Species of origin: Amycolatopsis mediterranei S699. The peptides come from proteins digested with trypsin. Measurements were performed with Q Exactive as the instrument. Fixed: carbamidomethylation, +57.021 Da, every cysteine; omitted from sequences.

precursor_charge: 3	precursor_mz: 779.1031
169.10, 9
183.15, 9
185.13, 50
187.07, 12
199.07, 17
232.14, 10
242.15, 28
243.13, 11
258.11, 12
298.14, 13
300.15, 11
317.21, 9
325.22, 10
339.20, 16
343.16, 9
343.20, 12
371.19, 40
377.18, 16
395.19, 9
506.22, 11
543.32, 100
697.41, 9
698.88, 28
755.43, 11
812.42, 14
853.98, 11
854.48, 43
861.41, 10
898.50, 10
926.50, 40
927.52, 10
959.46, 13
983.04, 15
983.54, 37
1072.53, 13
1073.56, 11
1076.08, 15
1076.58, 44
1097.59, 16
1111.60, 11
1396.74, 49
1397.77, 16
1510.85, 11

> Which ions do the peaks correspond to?
y3 +AVK 317.21; y5 +PE 543.32; y9 959.46; y10 +L 1072.53; y13 +PVK 1396.74; y13++ 698.88; y14++ +L 755.43; y18++ 926.50; y19++ +L 983.04; y21++ +GE 1076.08; y22++ +A 1111.60; b2 +LA 185.13; b3 +G 242.15; b4 +E 371.19; int(GE) 187.07; int(EL) 243.13; int(AGE) 258.11; int(PEA) 298.14; int(GEL) 300.15; int(PVK) 325.22; int(GDAV) 343.16

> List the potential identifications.
LAGELGDAVLPVKLDVSDPEAVK (fairly high)

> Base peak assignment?
Identity of m/z 543.32: y5 - the last 5 residues (PEAVK), charge 1+.

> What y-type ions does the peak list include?
y3, y5, y9, y10, y13, y14, y18, y19, y21 and y22.

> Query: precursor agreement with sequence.
The calculated m/z comes out at 779.0967, for an error of +8.2 ppm.

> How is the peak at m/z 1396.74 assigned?
Ion: y13. m/z: 1396.74. Corresponds to the last 13 residues (PVKLDVSDPEAVK), charge 1+.